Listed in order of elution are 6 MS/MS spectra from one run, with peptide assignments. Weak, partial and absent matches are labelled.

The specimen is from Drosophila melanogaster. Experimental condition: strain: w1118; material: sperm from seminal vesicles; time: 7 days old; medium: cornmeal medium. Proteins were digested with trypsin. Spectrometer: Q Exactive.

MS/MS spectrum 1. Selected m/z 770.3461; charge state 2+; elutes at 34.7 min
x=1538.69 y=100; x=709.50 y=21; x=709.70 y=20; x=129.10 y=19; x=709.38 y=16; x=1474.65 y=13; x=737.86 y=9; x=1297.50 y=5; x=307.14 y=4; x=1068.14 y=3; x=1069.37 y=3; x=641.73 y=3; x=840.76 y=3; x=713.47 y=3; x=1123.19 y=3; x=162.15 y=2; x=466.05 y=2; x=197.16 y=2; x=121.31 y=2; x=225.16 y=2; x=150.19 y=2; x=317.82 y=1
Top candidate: KIDIENM(ox)DQEC(cam)K with an M+1 precursor - about even, 60%; anything else - about even, 40%
Annotated peaks: 307.14 (y(2) +C(cam)K) | 1297.50 (y(10)) | 129.10 (y(1)-H2O) | 225.16 (b(2)-NH3) | 1538.69 (precursor)

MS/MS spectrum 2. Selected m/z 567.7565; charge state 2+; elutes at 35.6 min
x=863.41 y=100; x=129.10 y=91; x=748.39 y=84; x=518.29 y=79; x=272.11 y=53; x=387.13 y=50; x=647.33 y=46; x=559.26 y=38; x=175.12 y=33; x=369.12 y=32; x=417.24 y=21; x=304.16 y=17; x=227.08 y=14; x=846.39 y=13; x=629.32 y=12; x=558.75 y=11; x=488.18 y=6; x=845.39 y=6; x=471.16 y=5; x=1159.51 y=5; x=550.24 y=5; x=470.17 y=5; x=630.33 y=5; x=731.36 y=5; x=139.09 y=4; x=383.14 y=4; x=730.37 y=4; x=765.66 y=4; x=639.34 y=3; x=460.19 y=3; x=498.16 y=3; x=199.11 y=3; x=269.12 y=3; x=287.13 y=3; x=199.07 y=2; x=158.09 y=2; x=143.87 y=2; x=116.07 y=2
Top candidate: C(pyrocam)KDTETLER - more likely than not, 75%; anything else - less likely, 25%
Annotated peaks: 175.12 (y(1) +R) | 304.16 (y(2) +E) | 417.24 (y(3) +L) | 518.29 (y(4) +T) | 647.33 (y(5) +E) | 748.39 (y(6) +T) | 863.41 (y(7) +D) | 272.11 (b(2) +C(pyrocam)K) | 387.13 (b(3) +D) | 488.18 (b(4) +T) | 158.09 (y(1)-NH3) | 287.13 (y(2)-NH3) | 629.32 (y(5)-H2O) | 730.37 (y(6)-H2O) | 731.36 (y(6)-NH3) | 845.39 (y(7)-H2O) | 846.39 (y(7)-NH3) | 369.12 (b(3)-H2O) | 470.17 (b(4)-H2O) | 471.16 (b(4)-NH3) | 460.19 (a(4)) | 558.75 (precursor-H2O^2+)

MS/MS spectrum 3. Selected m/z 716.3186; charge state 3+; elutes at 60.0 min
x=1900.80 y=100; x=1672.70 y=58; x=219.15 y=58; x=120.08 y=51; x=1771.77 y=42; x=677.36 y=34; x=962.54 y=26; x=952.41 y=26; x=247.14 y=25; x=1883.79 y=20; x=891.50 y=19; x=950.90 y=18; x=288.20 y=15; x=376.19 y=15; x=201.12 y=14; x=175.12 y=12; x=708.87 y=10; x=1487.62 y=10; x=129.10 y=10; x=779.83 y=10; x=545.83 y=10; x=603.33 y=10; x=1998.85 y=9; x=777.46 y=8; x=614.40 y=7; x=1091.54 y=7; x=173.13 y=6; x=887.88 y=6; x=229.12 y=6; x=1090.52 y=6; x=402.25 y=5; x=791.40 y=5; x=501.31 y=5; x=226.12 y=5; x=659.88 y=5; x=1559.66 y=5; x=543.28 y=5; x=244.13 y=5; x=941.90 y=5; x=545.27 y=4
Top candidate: FVEVNAEC(cam)SPSNNPYEIR + a sodium ion in place of a proton (+21.982 Da) (site open) - highly likely, 90%
Protein match: MIP05510p (CG12973, Q9VP43)
Annotated peaks: 175.12 (y(1) +R) | 288.20 (y(2) +I) | 677.36 (y(5) +PYE) | 791.40 (y(6) +N) | 545.27 (y(9)^2+ +PSN) | 1487.62 (y(12) +E(na)C(cam)S) | 779.83 (y(13)^2+ +A) | 1672.70 (y(14) +N) | 1771.77 (y(15) +V) | 1900.80 (y(16) +E) | 950.90 (y(16)^2+) | 247.14 (b(2) +FV) | 376.19 (b(3) +E) | 1883.79 (y(16)-NH3) | 941.90 (y(16)-H2O^2+) | 219.15 (a(2)) | 201.12 (internal VE-CO) | 229.12 (internal VE) | 120.08 (immonium F)

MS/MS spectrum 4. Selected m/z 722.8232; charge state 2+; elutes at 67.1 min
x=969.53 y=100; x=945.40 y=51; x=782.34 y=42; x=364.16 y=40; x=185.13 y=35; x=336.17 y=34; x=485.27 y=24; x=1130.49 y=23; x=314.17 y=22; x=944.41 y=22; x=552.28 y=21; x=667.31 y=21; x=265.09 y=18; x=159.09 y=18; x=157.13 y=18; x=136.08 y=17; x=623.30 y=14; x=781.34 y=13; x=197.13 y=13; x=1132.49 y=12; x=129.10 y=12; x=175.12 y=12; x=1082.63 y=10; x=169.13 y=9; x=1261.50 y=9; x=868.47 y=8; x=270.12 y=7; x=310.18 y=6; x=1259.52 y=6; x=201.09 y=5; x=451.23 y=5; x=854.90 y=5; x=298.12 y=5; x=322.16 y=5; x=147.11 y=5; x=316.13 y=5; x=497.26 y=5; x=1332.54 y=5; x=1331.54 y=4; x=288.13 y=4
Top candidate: IAEWYNDTFER with an M+1 precursor - about even, 60%; IAEWYN(deam)DTFER - less likely, 25%
The extra dalton could be deamidation or an isotope peak.
Protein match: Male fertility factor kl5 (kl-5, Q5LJN5)
Annotated peaks, assuming the first: 175.12 (y(1) +R) | 451.23 (y(3) +FE) | 552.28 (y(4) +T) | 667.31 (y(5) +D) | 781.34 (y(6) +N) | 944.41 (y(7) +Y) | 1130.49 (y(8) +W) | 1259.52 (y(9) +E) | 185.13 (b(2) +IA) | 314.17 (b(3) +E) | 157.13 (a(2)) | 136.08 (immonium Y) | 159.09 (immonium W)

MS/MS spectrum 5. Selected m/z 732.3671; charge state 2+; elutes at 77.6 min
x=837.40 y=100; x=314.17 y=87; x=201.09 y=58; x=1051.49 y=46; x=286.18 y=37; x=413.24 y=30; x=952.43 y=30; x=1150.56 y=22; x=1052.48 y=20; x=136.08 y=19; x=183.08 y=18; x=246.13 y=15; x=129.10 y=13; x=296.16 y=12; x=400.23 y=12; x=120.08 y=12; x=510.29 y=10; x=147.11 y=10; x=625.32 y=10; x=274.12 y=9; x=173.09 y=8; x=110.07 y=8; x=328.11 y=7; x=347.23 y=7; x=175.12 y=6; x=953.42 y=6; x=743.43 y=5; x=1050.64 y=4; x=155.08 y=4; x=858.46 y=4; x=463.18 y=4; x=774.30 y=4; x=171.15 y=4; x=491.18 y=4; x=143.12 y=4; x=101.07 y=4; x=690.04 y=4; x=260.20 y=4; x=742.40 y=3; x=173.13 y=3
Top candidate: (ac)-TGLVVDPDDYSIK - highly likely, 85%; anything else - less likely, 15%
Monoisotopic mass: 1462.7191 Da; Error: +0.3 ppm; Bonds covered: 10 of 12; Protein match: MIP05510p (CG12973, Q9VP43)
Annotated peaks: 147.11 (y(1) +K) | 260.20 (y(2) +I) | 347.23 (y(3) +S) | 510.29 (y(4) +Y) | 625.32 (y(5) +D) | 837.40 (y(7) +PD) | 952.43 (y(8) +D) | 1051.49 (y(9) +V) | 1150.56 (y(10) +V) | 201.09 (b(2) +(ac)-TG) | 314.17 (b(3) +L) | 413.24 (b(4) +V) | 129.10 (y(1)-H2O) | 183.08 (b(2)-H2O) | 296.16 (b(3)-H2O) | 173.09 (a(2)) | 286.18 (a(3)) | 328.11 (internal DPD) | 491.18 (internal PDDY) | 136.08 (immonium Y)

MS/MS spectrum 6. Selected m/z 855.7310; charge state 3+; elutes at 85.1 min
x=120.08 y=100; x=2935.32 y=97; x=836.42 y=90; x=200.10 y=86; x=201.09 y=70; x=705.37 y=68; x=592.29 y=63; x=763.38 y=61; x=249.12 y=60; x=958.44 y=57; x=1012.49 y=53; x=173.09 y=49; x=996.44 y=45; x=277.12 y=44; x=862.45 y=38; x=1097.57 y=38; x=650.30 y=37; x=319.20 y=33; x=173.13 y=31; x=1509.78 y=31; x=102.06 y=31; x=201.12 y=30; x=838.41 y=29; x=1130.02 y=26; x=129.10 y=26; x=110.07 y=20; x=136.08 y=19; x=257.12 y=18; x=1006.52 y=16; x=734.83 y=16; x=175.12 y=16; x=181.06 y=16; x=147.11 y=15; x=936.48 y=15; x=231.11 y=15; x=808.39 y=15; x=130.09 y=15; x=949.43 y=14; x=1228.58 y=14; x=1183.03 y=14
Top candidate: AESSDVANAILDGC(cam)DALVLSDETAK with an M+1 precursor - more likely than not, 70%; AESSDVAN(deam)AILDGC(cam)DALVLSDETAK - less likely, 20%
The extra dalton could be deamidation or an isotope peak.
Annotated peaks, assuming the first: 147.11 (y(1) +K) | 319.20 (y(3) +TA) | 650.30 (y(6) +SDE) | 763.38 (y(7) +L) | 862.45 (y(8) +V) | 201.09 (b(2) +AE) | 958.44 (b(10)) | 129.10 (y(1)-H2O) | 130.09 (y(1)-NH3) | 201.12 (y(2)-NH3) | 173.09 (a(2)) | 257.12 (internal ANA) | 102.06 (immonium E)